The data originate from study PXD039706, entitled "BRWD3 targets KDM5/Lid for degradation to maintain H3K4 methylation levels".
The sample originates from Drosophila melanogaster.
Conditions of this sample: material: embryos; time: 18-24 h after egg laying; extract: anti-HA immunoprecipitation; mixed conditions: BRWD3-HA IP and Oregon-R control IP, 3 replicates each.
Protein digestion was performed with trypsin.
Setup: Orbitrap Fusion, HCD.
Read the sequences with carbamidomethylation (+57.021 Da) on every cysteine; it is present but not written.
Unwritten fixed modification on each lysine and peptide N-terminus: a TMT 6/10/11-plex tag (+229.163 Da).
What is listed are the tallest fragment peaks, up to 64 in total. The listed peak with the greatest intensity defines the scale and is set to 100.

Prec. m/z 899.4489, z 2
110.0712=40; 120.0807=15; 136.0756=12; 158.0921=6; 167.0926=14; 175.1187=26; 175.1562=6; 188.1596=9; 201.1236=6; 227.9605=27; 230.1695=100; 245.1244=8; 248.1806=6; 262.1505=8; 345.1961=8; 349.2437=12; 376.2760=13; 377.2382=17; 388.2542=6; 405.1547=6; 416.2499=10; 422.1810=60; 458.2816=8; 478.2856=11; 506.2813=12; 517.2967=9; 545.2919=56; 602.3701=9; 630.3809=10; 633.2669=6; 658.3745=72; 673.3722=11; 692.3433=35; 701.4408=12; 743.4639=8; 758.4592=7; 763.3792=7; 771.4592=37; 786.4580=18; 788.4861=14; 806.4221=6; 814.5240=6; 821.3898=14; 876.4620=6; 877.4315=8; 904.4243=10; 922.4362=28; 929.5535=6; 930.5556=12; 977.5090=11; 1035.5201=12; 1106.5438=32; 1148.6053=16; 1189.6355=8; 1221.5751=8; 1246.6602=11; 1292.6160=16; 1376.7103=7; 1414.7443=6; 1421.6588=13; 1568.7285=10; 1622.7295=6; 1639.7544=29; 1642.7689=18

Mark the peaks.
175.1187,y1+
262.1505,y2+
422.1810,y3+
763.3792,y6+
876.4620,y7+
977.5090,y8+
1106.5438,y9+
1221.5751,y10+
1292.6160,y11+
1421.6588,y12+
377.2382,b1+
506.2813,b2+
692.3433,b4+
821.3898,b5+
922.4362,b6+
1035.5201,b7+
1148.6053,b8+
1376.7103,b10+
158.0921,y1-NH3+
245.1244,y2-NH3+
405.1547,y3-NH3+
633.2669,y5-NH3+
904.4243,b6-H2O+
349.2437,a1+
478.2856,a2+
120.0807,F immonium
230.1695,tag ion

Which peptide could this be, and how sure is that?
FEADETLLLDCSR
Confidence: 99%
Next best: none found

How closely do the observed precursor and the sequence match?
Error +0.8 ppm vs. calculated m/z 899.4482.

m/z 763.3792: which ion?
It is y6+ at m/z 763.3792: the last 6 residues (LLDCSR), charge 1+.